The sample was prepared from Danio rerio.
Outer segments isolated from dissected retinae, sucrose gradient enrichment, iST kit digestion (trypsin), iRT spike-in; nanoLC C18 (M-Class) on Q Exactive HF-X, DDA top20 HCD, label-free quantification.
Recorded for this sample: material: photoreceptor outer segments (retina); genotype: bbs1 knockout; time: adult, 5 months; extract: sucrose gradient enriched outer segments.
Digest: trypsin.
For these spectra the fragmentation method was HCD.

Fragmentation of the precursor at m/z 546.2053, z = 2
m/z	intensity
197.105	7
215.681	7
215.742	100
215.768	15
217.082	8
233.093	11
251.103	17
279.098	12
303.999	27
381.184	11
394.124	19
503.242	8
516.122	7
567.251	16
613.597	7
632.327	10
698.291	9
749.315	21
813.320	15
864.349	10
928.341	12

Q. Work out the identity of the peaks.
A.
381.184 → y3+
567.251 → y5+
698.291 → y6+
813.320 → y7+
928.341 → y8+
279.098 → b2+
394.124 → b3+
749.315 → y7-CH4SO+
864.349 → y8-CH4SO+
251.103 → a2+

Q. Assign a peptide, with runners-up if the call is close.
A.
1. YDDMADSM(+15.99)K (prob. 0.99)

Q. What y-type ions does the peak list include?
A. y3, y5, y6, y7 and y8.

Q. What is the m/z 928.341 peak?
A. The peak at m/z 928.341 belongs to y8+, i.e. the last 8 residues (DDMADSMK), charge 1+.

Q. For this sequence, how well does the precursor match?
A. Theoretical m/z = 546.2046, thus error = +1.2 ppm.

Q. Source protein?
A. 14-3-3 protein zeta/delta (ywhaz, B8JLJ3), residues 19 to 27.